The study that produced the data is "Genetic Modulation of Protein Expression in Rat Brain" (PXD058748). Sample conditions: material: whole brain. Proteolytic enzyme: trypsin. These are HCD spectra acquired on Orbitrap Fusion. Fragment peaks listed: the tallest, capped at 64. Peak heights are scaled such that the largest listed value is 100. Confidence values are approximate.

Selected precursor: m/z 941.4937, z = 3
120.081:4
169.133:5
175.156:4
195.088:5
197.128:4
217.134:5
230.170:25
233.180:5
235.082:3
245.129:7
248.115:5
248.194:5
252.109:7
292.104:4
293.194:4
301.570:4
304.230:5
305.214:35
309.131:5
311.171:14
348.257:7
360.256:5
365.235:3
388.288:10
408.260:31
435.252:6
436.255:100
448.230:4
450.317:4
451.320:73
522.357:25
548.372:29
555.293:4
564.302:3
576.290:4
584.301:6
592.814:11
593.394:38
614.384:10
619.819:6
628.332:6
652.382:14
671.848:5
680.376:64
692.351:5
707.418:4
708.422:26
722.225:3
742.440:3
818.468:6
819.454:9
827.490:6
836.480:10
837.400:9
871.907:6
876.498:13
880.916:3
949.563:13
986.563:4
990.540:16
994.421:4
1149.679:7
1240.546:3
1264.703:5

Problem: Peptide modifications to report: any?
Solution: Yes, this peptide has a TMTpro tag on the N-terminus and a TMTpro tag on K21.

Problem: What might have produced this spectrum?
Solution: {"(tmtpro)-MPFPVNHGASSEDSLLQDAAK(tmtpro)": 0.99}

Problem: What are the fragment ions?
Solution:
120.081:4 immonium F
169.133:5 PV-CO internal
175.156:4 ?
195.088:5 HG internal
197.128:4 PV internal
217.134:5 PF-CO internal
230.170:25 ?
233.180:5 ?
235.082:3 ?
245.129:7 PF internal
248.115:5 ?
248.194:5 ?
252.109:7 NH internal
292.104:4 ?
293.194:4 ?
301.570:4 ?
304.230:5 ?
305.214:35 intact tag
309.131:5 NHG internal
311.171:14 PVN internal
348.257:7 ?
360.256:5 ?
365.235:3 ?
388.288:10 ?
408.260:31 a1
435.252:6 ?
436.255:100 b1
448.230:4 PVNH internal
450.317:4 ?
451.320:73 y1
522.357:25 y2
548.372:29 ?
555.293:4 b7-H2O²⁺
564.302:3 b7²⁺
576.290:4 PVNHGA internal
584.301:6 b8-NH3²⁺
592.814:11 b8²⁺
593.394:38 y3
614.384:10 ?
619.819:6 b9-NH3²⁺
628.332:6 b9²⁺
652.382:14 a3
671.848:5 b10²⁺
680.376:64 b3
692.351:5 PFPVNH internal
707.418:4 ?
708.422:26 y4
722.225:3 ?
742.440:3 ?
818.468:6 y5-H2O
819.454:9 y5-NH3
827.490:6 ?
836.480:10 y5
837.400:9 b13²⁺
871.907:6 b14-H2O²⁺
876.498:13 b5
880.916:3 b14²⁺
949.563:13 y6
986.563:4 ?
990.540:16 b6
994.421:4 ?
1149.679:7 y8
1240.546:3 ?
1264.703:5 y9

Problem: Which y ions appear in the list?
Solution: y1, y2, y3, y4, y5, y6, y8 and y9.